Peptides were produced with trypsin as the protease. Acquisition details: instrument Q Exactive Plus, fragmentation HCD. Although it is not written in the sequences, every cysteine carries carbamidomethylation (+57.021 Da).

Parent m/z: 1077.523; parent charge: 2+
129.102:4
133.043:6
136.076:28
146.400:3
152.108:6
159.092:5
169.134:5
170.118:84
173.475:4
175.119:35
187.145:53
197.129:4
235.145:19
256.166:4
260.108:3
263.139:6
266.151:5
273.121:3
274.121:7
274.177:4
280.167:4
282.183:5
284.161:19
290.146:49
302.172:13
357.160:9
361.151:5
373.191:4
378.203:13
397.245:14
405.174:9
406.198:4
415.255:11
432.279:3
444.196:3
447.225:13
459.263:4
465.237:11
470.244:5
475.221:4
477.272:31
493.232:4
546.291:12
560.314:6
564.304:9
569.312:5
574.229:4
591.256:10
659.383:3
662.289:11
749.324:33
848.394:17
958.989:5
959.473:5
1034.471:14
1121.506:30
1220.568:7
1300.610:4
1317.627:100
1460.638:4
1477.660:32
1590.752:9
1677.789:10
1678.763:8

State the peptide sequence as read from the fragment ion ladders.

The precursor ion at m/z 1077.523 carries charge 2+, so its neutral mass is 2153.031 Da.

y-ion ladder, read starting at the C-terminus, from H2O plus a proton (19.018):
y1 175.119: +156.101 = R
y2 290.146: +115.027 = D
y3 405.174: +115.028 = D
y4 591.256: +186.082 = W
y5 662.289: +71.033 = A
y6 749.324: +87.035 = S
y7 848.394: +99.070 = V
y8 1034.471: +186.077 = W
y9 1121.506: +87.035 = S
y10 1220.568: +99.062 = V
y11 1317.627: +97.059 = P
y12 1477.660: +160.033 = C(+57.02)
y13 1590.752: +113.092 = L/I
y14 1677.789: +87.037 = S
Subtract the last y ion from the whole peptide (MH+): 476.25 = a gap, not read here

Start at 1.007 (a proton) and follow the b series from the N-terminus:
b2 263.139: +262.132 = a gap consistent with V + Y
b ion 477.272: +214.133 = a gap consistent with L/I + T
b ion 564.304: +87.032 = S

Putting the steps together: [262.132 Da][214.133 Da]SLCPVSWVSAWDDR. This is not a full sequence. Read L as L or I.

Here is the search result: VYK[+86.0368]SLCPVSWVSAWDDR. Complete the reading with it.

VY weighs 262.132, for the gap of 262.132.
K[+86.0368] weighs 214.132, for the gap of 214.133.
Calculated mass 2153.025 Da; observed 2153.031 Da.

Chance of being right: 90%
What each peak is:
* 133.04 = Imm-C(cam)
* 136.08 = Imm-Y
* 159.09 = Imm-W
* 169.13 = int. PV-CO
* 175.12 = y1
* 197.13 = int. PV
* 235.15 = a2
* 263.14 = b2
* 266.15 = int. PVS-H2O
* 273.12 = y2-NH3
* 274.12 = int. LC
* 274.18 = int. K[+86.0368]S-CO
* 284.16 = int. PVS
* 290.15 = y2
* 302.17 = int. K[+86.0368]S
* 357.16 = int. CPV
* 373.19 = int. VSW
* 378.20 = int. YK[+86.0368]
* 397.25 = int. K[+86.0368]SL-H2O
* 405.17 = y3
* 415.26 = int. K[+86.0368]SL
* 447.23 = int. YK[+86.0368]S-H2O
* 459.26 = b3-H2O
* 465.24 = int. YK[+86.0368]S
* 470.24 = int. LCPV
* 477.27 = b3
* 546.29 = b4-H2O
* 564.30 = b4
* 569.31 = int. PVSWV
* 574.23 = y4-NH3
* 591.26 = y4
* 659.38 = b5-H2O
* 662.29 = y5
* 749.32 = y6
* 848.39 = y7
* 1034.47 = y8
* 1121.51 = y9
* 1220.57 = y10
* 1300.61 = y11-NH3
* 1317.63 = y11
* 1460.64 = y12-NH3
* 1477.66 = y12
* 1590.75 = y13
* 1677.79 = y14